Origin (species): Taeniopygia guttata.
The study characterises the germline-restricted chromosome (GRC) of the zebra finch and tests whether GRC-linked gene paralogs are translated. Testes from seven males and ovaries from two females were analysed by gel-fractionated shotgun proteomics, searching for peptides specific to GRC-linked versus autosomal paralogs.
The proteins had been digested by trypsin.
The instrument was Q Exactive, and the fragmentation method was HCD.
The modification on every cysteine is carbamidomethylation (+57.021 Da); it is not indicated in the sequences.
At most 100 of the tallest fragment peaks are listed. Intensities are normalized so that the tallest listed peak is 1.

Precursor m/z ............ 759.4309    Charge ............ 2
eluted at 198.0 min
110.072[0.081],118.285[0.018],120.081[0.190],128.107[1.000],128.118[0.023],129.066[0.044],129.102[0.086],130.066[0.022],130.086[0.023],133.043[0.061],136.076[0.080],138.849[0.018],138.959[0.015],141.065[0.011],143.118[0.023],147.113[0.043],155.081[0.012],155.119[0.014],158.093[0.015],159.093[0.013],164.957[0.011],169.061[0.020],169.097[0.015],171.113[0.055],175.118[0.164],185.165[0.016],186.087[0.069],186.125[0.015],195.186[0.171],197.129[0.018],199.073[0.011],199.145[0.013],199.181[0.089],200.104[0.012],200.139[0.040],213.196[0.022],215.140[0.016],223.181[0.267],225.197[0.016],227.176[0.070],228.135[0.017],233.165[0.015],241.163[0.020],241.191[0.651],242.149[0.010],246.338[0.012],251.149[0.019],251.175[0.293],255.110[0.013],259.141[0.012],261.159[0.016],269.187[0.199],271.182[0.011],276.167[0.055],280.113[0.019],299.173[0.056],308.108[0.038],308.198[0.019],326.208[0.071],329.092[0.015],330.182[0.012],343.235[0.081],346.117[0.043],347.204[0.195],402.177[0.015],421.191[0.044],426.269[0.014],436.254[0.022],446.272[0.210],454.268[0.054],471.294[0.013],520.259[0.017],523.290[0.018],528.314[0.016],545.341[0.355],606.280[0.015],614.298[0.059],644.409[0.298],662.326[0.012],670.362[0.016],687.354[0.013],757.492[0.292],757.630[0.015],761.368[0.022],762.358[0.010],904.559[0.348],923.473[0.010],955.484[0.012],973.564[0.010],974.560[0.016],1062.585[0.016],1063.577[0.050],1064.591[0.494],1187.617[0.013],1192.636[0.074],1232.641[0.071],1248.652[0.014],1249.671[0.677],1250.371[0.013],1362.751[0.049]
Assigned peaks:
m/z 175.118: y1
m/z 276.167: y2
m/z 347.204: y3
m/z 446.272: y4
m/z 545.341: y5
m/z 644.409: y6
m/z 757.492: y7
m/z 904.559: y8
m/z 1064.591: y9
m/z 1249.671: y11
m/z 1362.751: y12
m/z 269.187: b2
m/z 326.208: b3
m/z 454.268: b4
m/z 614.298: b5
m/z 761.368: b6
m/z 158.093: y1-NH3
m/z 259.141: y2-NH3
m/z 528.314: y5-NH3
m/z 1232.641: y11-NH3
m/z 251.175: b2-H2O
m/z 308.198: b3-H2O
m/z 436.254: b4-H2O
m/z 128.107: a1
m/z 241.191: a2
m/z 426.269: a4
m/z 143.118: int(LG-CO)
m/z 171.113: int(LG)
m/z 186.087: int(GQ)
m/z 199.145: int(VV)
m/z 233.165: int(FL-CO)
m/z 261.159: int(FL)
m/z 280.113: int(CF-CO)
m/z 299.173: int(LGQ)
m/z 308.108: int(CF)
m/z 346.117: int(GQC)
m/z 421.191: int(CFL)
m/z 520.259: int(CFLV)
m/z 120.081: imm F
m/z 133.043: imm C(cam)
Candidates:
#1 (+42.01)-LLGQCFLVVVATR | 80%
Measured neutral mass: 1516.847 Da